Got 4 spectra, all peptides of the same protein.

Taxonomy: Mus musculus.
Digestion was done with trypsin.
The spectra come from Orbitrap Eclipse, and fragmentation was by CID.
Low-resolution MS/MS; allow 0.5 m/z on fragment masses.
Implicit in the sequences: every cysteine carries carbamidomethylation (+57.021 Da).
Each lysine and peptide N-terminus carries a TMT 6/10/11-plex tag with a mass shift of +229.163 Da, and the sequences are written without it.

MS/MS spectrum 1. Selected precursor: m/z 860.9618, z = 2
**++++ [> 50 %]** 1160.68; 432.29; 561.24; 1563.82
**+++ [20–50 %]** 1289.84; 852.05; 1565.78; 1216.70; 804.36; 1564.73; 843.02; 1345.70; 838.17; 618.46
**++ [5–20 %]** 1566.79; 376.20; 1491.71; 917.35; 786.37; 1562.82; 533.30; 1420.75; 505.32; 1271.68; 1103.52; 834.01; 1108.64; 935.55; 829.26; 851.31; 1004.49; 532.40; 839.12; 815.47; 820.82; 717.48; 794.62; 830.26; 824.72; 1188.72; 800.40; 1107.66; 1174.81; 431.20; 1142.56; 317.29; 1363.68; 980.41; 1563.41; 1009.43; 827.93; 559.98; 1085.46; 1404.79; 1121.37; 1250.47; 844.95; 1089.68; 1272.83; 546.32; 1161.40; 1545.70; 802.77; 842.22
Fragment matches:
ion	m/z
y_1	376.20
y_2	505.32
y_3	618.46
y_4	717.48
y_5	804.36
y_6	935.55
y_7++	532.40
y_8	1160.68
y_9	1289.84
y_10	1404.79
b_1	317.29
b_2	432.29
b_3	561.24
b_5	786.37
b_6	917.35
b_7	1004.49
b_8	1103.52
b_9	1216.70
b_10	1345.70
y_8-H2O	1142.56
y_9-H2O	1271.68
b_8-H2O	1085.46
a_3	533.30
prec-H2O++	852.05
y_9-H2O M+1	1272.83
Putative peptide: SDEPQMSVLEK
Certainty: secure

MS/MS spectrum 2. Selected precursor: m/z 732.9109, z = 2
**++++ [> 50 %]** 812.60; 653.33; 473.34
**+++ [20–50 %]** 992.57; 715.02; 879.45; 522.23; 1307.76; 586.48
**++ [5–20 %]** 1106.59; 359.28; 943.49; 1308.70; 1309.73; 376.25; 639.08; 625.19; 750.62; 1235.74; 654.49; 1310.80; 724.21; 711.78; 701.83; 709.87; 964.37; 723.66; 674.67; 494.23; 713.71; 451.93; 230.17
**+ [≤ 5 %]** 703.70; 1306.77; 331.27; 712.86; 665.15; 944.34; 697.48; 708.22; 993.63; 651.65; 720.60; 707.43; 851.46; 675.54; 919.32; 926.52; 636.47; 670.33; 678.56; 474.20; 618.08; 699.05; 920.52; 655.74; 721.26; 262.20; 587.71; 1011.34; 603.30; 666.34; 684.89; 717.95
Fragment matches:
ion	m/z
y_1	376.25
y_2	473.34
y_3	586.48
y_5	812.60
y_6	943.49
y_7	1106.59
b_1	359.28
b_2	522.23
b_3	653.33
b_4	750.62
b_5	879.45
b_6	992.57
y_4-H2O	697.48
y_6-NH3	926.52
a_1	331.27
a_2	494.23
a_3	625.19
a_5	851.46
y_2 M+1	474.20
b_3 M+1	654.49
y_6 M+1	944.34
b_6 M+1	993.63
Putative peptide: EYMPELPK
Certainty: secure

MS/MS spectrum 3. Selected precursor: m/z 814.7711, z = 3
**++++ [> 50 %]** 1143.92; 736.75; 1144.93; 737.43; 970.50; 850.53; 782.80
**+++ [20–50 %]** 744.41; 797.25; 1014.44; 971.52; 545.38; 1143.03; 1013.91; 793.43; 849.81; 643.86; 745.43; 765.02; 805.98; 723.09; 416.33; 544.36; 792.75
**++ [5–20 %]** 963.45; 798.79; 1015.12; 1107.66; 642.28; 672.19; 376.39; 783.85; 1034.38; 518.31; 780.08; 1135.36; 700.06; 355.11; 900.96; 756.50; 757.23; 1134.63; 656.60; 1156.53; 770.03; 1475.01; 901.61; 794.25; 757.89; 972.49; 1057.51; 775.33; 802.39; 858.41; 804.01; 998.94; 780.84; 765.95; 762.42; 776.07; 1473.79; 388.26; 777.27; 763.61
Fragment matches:
ion	m/z
y_1	376.39
y_3	518.31
y_5	744.41
y_7	970.50
y_9	1156.53
y_10++	757.23
y_11++	793.43
y_13++	900.96
y_15++	1014.44
b_2	416.33
b_4	642.28
b_6	858.41
b_8++	643.86
b_9++	672.19
b_10++	736.75
b_12++	849.81
b_14++	963.45
b_15++	998.94
b_16++	1034.38
a_2	388.26
y_5 M+1	745.43
y_7 M+1	971.52
Putative peptide: GEPESEAKGEPEPEAAK
Certainty: secure

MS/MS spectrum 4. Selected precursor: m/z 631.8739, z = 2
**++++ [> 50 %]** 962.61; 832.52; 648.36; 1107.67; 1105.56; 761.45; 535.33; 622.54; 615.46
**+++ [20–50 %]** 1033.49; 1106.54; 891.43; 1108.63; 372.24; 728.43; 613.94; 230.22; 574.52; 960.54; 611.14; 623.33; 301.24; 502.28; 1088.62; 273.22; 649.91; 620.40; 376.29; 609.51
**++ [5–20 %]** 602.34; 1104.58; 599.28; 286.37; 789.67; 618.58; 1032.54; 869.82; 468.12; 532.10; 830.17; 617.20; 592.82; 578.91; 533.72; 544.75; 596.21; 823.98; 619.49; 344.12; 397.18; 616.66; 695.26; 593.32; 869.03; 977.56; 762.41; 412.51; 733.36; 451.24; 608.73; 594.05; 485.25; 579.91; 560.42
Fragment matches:
ion	m/z
y_4	502.28
y_5	615.46
y_6	728.43
y_7	891.43
y_8	962.61
b_1	301.24
b_2	372.24
b_3	535.33
b_4	648.36
b_5	761.45
b_6	832.52
b_7	960.54
b_8	1088.62
y_4-NH3	485.25
a_1	273.22
a_4	620.40
prec-H2O++	622.54
y_5 M+1	616.66
b_5 M+1	762.41
Putative peptide: AAYLLAQQR
Certainty: secure

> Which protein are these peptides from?
Germ cell nuclear acidic protein (Gcna, A0A1D9BZF0).

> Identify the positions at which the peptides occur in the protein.
EYMPELPK (53-60), SDEPQMSVLEK (128-138), GEPESEAKGEPEPEAAK (335-351), AAYLLAQQR (386-394).

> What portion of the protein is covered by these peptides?
Covered: 45 of 507 residues = 9%.